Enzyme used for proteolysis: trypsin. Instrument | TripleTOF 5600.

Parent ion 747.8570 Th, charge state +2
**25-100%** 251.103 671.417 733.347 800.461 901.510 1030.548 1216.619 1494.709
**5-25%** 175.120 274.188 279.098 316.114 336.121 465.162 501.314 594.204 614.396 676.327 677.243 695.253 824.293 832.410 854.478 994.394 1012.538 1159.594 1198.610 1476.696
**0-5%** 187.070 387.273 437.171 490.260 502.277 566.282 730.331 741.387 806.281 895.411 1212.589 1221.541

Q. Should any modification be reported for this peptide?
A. None.

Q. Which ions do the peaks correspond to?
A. 175.120 y1; 187.070 int GE; 251.103 a2; 274.188 y2; 279.098 b2; 316.114 int GEE; 336.121 b3; 387.273 y3; 465.162 b4; 501.314 y4; 594.204 b5; 614.396 y5; 671.417 y6; 677.243 b6-H2O; 695.253 b6; 800.461 y7; 806.281 b7-H2O; 824.293 b7; 901.510 y8; 994.394 b9; 1012.538 y9-H2O; 1030.548 y9; 1159.594 y10; 1198.610 y11-H2O; 1216.619 y11; 1221.541 b11; 1494.709 p

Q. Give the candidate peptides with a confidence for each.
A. DYGEETEGLNIVR
Certainty: near certain
Lower-ranked matches: nothing close
Apparently also in the isolation window: IRDAVEGLGEDGPVVGGEVTDR (3+, m/z 747.38): 490.260 y4; 676.327 y6; 733.347 y7; 741.387 b7; 832.410 y8; 854.478 b8; 1212.589 b12